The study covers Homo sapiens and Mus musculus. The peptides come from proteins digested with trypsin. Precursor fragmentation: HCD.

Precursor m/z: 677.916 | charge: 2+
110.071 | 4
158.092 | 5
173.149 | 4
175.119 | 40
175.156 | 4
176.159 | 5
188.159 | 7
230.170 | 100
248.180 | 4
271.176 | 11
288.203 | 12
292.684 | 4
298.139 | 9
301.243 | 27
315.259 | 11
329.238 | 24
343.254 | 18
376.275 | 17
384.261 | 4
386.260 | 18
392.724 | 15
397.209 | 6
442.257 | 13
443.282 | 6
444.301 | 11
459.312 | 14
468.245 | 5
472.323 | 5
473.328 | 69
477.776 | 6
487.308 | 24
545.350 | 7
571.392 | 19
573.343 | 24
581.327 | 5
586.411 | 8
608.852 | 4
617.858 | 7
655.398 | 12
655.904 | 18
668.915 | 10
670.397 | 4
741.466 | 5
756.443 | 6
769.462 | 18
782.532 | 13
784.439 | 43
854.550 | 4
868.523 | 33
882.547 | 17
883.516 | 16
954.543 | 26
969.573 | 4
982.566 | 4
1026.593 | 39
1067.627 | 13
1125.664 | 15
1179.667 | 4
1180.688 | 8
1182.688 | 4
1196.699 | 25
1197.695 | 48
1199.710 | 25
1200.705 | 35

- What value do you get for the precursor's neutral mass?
  The neutral mass is 1353.817 Da, from (m/z − 1.00728) × 2.

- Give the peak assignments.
  158.092 (y1-NH3), 175.119 (y1), 230.170 (tag ion), 271.176 (y2-NH3), 288.203 (y2), 298.139 (int(PAE)), 301.243 (a1), 329.238 (b1), 384.261 (y3-NH3), 386.260 (b2), 397.209 (int(PAEV)), 459.312 (a3), 468.245 (int(PAEVA)), 472.323 (y4), 487.308 (b3), 571.392 (y5), 581.327 (int(PAEVAL)), 655.398 (b5), 668.915 (parent-H2O++), 756.443 (a6), 784.439 (b6), 868.523 (y8), 883.516 (b7), 954.543 (b8), 969.573 (y9), 1026.593 (y10), 1067.627 (b9)

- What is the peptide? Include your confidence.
  (+229.16)-VGTPAEVALIR
Certainty: 0.99

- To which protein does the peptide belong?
  Mitochondrial 2-oxoglutarate/malate carrier protein (SLC25A11, Q02978, Homo sapiens), residues 136 to 146 (not unique: other genes encoding it, 1).

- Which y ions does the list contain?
  y1, y2, y4, y5, y8, y9 and y10.

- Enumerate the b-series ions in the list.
  b1, b2, b3, b5, b6, b7, b8 and b9.

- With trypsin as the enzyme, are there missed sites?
  Count: 0.